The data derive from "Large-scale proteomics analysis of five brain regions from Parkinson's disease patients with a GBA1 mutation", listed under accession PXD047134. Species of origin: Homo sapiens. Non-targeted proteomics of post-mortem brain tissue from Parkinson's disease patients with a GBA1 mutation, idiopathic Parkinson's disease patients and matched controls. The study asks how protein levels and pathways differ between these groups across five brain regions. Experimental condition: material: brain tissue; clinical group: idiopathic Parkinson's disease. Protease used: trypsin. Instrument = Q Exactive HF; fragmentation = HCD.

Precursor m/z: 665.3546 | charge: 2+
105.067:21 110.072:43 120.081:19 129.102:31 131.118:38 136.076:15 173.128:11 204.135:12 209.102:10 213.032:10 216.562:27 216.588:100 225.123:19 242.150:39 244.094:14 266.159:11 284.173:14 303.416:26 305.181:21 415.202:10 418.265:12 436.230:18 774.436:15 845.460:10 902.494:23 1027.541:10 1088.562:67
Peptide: LQGEGAEVQLTGK - 99%
Mods: none
Formula: C56H96N16O21
Bond coverage: 7 of 12
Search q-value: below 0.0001
Species: Homo sapiens
Residues the ladder does not order: L1-Q2, G3-E4, E7-Q9, G12-K13
Peak identities: y2 (204.135), y3 (305.181), y4 (418.265), y7 (774.436), y8 (845.460), y9 (902.494), y11 (1088.562), b2 (242.150), y1-18 (129.102), b2-17 (225.123), int. GEG (244.094)